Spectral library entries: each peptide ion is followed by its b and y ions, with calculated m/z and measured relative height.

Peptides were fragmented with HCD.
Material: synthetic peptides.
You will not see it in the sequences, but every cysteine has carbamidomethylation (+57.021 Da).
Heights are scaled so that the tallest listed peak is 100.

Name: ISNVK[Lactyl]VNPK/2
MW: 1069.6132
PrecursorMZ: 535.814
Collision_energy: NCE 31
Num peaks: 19
147.11 30 y1
201.12 54 b2
244.17 65 y2
315.17 25 b3
357.21 1 b6++
358.21 56 y3
378.73 12 y6++
414.23 46 b4
435.76 4 y7++
457.28 53 y4
479.27 13 y8++
614.35 5 b5
657.39 100 y5
713.42 3 b6
756.46 43 y6
827.46 5 b7
870.50 61 y7
924.51 1 b8
957.54 99 y8

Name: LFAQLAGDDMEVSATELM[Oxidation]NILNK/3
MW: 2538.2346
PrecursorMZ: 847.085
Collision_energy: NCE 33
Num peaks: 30
131.08 6 y2++
147.11 25 y1
244.17 2 y4++
261.16 100 y2
261.16 100 b2
332.20 24 b3
374.24 56 y3
374.70 2 y6++
431.25 3 y7++
460.26 42 b4
487.32 12 y4
546.29 4 y9++
573.34 28 b5
601.37 28 y5
644.38 29 b6
701.40 5 b7
748.40 38 y6
816.43 9 b8
861.49 46 y7
931.45 42 b9
990.53 33 y8
1062.49 21 b10
1091.58 53 y9
1104.53 2 y20++
1162.61 22 y10
1191.54 46 b11
1249.65 46 y11
1290.60 9 b12
1348.71 10 y12
1477.76 2 y13

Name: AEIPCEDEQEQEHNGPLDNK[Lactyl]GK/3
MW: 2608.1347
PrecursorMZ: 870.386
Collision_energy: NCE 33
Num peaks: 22
147.11 12 y1
201.09 100 b2
204.13 19 y2
314.17 8 b3
404.25 16 y3
422.23 4 y7++
518.29 38 y4
576.29 6 y10++
633.32 16 y5
640.82 3 y11++
746.40 3 y6
833.40 5 y14++
843.46 20 y7
897.92 6 y15++
900.48 37 y8
955.43 15 y16++
1014.52 27 y9
1019.95 30 y17++
1151.58 23 y10
1280.62 7 y11
1408.68 4 y12
1537.72 5 y13

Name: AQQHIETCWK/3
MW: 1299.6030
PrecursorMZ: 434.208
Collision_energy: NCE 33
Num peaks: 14
147.11 54 y1
200.10 25 b2
328.16 5 b3
333.19 69 y2
465.22 12 b4
487.23 42 y7++
493.22 41 y3
551.26 1 y8++
578.30 3 b5
594.27 68 y4
707.35 2 b6
723.31 100 y5
836.40 83 y6
973.46 23 y7

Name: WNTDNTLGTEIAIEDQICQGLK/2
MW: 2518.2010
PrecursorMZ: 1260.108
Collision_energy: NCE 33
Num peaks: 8
147.11 34 y1
301.13 46 b2
317.22 53 y3
605.31 100 y5
961.48 57 y8
1090.52 90 y9
1203.60 68 y10
1274.64 55 y11

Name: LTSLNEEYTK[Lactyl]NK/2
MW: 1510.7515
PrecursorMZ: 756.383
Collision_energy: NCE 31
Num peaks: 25
147.11 21 y1
215.14 58 b2
261.16 52 y2
302.17 32 b3
415.26 2 b4
461.27 50 y3
529.30 4 b5
549.26 5 y8++
562.32 69 y4
605.80 1 y9++
649.32 5 y10++
658.34 3 b6
683.33 3 b11++
699.84 1 y11++
725.38 72 y5
787.38 3 b7
854.43 72 y6
950.45 3 b8
983.47 61 y7
1051.49 1 b9
1097.51 100 y8
1210.59 20 y9
1251.61 1 b10
1297.63 52 y10
1398.67 6 y11

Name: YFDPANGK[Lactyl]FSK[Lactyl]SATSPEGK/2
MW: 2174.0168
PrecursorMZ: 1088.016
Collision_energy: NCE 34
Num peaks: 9
147.11 55 y1
204.13 64 y2
333.18 15 y3
426.17 23 b3
430.23 100 y4
517.26 36 y5
689.35 27 y7
776.38 30 y8
875.44 61 y16++

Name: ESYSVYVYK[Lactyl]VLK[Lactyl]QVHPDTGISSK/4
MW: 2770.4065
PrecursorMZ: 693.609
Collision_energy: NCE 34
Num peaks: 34
147.11 9 y1
217.08 8 b2
234.14 17 y2
321.18 34 y3
380.15 4 b3
434.26 3 y4
467.18 3 b4
471.24 8 y9++
491.28 5 y5
494.60 5 y13+++
520.77 3 y10++
566.25 5 b5
584.80 9 y11++
592.33 24 y6
594.33 4 y15+++
648.69 8 y16+++
684.86 69 y12++
707.36 9 y7
729.31 6 b6
741.40 76 y13++
790.94 76 y14++
804.41 100 y8
828.38 5 b7
890.99 22 y15++
941.47 42 y9
972.53 23 y16++
1022.06 4 y17++
1040.54 26 y10
1103.59 4 y18++
1168.60 21 y11
1169.58 10 b19++
1368.71 17 y12
1481.80 9 y13
1580.86 5 y14

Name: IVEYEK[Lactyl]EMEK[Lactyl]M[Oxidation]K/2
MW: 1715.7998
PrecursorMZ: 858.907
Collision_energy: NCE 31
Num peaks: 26
147.11 14 y1
213.16 100 b2
294.15 24 y2
342.20 46 b3
442.20 4 y6++
494.26 34 y3
505.27 6 b4
542.26 11 y7++
606.78 2 y8++
623.31 33 y4
634.31 2 b5
688.31 2 y9++
712.34 2 b10++
752.83 1 y10++
754.35 36 y5
802.37 2 y11++
834.42 4 b6
883.39 49 y6
963.47 3 b7
1083.51 29 y7
1094.51 1 b8
1212.55 31 y8
1375.61 23 y9
1423.67 4 b10
1504.65 15 y10
1603.72 3 y11